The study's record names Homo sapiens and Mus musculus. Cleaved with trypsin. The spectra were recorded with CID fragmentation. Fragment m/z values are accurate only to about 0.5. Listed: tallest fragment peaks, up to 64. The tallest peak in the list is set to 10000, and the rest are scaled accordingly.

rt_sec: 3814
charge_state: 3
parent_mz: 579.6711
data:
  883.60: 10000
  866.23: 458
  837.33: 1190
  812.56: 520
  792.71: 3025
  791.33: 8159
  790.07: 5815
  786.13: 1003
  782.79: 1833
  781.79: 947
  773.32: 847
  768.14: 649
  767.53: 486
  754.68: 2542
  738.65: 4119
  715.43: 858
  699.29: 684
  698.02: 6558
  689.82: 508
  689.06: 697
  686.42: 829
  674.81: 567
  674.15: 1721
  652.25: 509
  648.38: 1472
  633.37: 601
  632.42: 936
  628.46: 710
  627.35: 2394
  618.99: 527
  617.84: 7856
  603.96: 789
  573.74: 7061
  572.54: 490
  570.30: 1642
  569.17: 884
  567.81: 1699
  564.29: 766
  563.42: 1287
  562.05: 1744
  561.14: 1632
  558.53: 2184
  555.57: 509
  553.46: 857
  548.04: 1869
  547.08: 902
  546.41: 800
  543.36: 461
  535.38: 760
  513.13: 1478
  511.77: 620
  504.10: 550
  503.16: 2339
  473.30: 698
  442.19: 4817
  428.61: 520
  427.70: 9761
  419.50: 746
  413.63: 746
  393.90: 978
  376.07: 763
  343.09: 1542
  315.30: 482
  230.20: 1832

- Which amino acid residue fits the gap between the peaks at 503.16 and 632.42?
  The gap amounts to 129.26; the matching residue is glutamate (E) at residue mass 129.04.

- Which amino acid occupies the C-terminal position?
  R, that is, arginine.

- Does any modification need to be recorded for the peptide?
  Yes, it bears a TMT 6/10/11-plex tag on the N-terminus.

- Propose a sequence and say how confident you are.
  [TMT6plex]-IVANARPPGELQSR, confident

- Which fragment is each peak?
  [(343.09, "b1+"), (393.90, "y7++"), (427.70, "b6++"), (442.19, "b2+ or y8++"), (503.16, "y4+"), (504.10, "y4+ isotope"), (513.13, "b3+"), (553.46, "b9++"), (573.74, "prec-H2O+++"), (617.84, "b10++"), (627.35, "b4+"), (628.46, "b4+ isotope"), (632.42, "y5+"), (648.38, "y12++"), (674.15, "b11++"), (698.02, "y13++"), (738.65, "b12++"), (781.79, "b13++"), (786.13, "y7+"), (837.33, "b6-NH3+")]

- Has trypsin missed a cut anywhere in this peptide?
  None.

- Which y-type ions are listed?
  y4, y5, y7, y12 and y13.

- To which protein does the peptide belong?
  Guanine nucleotide-binding protein G(olf) subunit alpha (Gnal, Q66L47, Mus musculus), residues 58 to 71.

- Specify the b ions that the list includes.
  b1, b3, b4, b6, b9, b10, b11, b12 and b13.